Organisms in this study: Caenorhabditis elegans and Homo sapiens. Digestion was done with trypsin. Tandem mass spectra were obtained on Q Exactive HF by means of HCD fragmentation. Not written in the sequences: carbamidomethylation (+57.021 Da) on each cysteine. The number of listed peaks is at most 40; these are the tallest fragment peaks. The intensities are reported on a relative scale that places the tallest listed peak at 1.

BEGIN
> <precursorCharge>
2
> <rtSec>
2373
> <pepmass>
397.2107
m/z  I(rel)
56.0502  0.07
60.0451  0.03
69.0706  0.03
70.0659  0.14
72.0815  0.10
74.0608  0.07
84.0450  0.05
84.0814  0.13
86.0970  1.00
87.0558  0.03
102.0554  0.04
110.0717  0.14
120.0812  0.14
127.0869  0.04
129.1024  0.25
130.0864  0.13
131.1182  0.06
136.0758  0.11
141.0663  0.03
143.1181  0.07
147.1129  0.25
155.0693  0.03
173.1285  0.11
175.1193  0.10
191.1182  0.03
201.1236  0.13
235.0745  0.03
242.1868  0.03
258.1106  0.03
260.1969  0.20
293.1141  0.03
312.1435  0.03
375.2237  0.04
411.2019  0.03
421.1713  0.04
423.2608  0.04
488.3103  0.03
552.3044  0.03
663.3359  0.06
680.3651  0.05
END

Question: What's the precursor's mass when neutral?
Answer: (m/z − 1.00728) × 2 = 792.407 Da.

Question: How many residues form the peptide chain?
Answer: 7 residues long.

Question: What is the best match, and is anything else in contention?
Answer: M[Oxidation]SALDIK
Conf.: firm, 99%

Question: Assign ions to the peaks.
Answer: 147.1129 = y1 +K | 260.1969 = y2 +I | 375.2237 = y3 +D | 488.3103 = y4 +L | 235.0745 = b2 +M[Oxidation]S | 129.1024 = y1-H2O | 130.0864 = y1-NH3 | 242.1868 = y2-H2O | 60.0451 = imm. S | 84.0814 = imm. K-NH3 | 86.0970 = imm. L/I